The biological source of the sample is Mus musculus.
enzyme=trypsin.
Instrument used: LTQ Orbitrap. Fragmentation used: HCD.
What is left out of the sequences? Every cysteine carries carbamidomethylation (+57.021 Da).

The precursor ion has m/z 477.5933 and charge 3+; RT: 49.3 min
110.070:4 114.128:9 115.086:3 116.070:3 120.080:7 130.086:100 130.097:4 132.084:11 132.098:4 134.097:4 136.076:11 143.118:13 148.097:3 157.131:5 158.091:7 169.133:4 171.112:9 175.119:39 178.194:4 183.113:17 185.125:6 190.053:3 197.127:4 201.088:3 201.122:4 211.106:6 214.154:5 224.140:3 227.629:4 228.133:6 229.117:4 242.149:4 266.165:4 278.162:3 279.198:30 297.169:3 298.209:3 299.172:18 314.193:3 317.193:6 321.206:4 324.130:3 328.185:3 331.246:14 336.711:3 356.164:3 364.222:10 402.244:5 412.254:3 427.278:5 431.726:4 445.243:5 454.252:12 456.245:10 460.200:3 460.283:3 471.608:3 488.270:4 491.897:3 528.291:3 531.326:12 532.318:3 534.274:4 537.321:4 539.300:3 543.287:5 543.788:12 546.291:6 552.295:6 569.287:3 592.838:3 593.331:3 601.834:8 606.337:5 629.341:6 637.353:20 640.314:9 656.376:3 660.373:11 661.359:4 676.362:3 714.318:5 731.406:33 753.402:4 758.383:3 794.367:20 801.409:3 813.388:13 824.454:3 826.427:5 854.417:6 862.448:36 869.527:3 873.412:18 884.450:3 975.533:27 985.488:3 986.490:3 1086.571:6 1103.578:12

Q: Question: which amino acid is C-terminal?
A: The residue is arginine (R).

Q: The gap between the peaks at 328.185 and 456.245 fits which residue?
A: Delta = 128.060; match: glutamine (Q) (residue mass 128.059).

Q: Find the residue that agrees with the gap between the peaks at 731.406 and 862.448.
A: The spacing comes out at 131.042. That corresponds to methionine (M), residue mass 131.040.

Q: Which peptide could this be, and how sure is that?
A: (+28.03)-EAVQLMAEAEK(+28.03)R
Chance of being right: 90%

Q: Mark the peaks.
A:
a1: 130.086
int AV-CO: 143.118
y1-NH3: 158.091
int AV: 171.112
y1: 175.119
int AE: 201.088
a2: 201.122
b2-H2O: 211.106
int QL-CO: 214.154
int VQ: 228.133
b2: 229.117
int QL: 242.149
y4 2+: 266.165
int AVQ: 299.172
b3: 328.185
y2: 331.246
int AVQL: 412.254
y7 2+: 431.726
b4: 456.245
y3: 460.283
y8 2+: 488.270
y4: 531.326
y9-H2O 2+: 543.287
y9-NH3 2+: 543.788
y9 2+: 552.295
y10-H2O 2+: 592.838
y10 2+: 601.834
y11 2+: 637.353
y5: 660.373
y6: 731.406
b7-H2O: 753.402
y7: 862.448
y8: 975.533
y9-NH3: 1086.571
y9: 1103.578

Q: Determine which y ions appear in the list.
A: y1, y2, y3, y4, y5, y6, y7, y8, y9, y10 and y11.

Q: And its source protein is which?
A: Beta-soluble NSF attachment protein (Napb, P28663), residues 9 to 20.

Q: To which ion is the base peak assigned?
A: The peak at m/z 130.086 is assigned to a1, which represents the first residue (E), charge 1+, minus CO.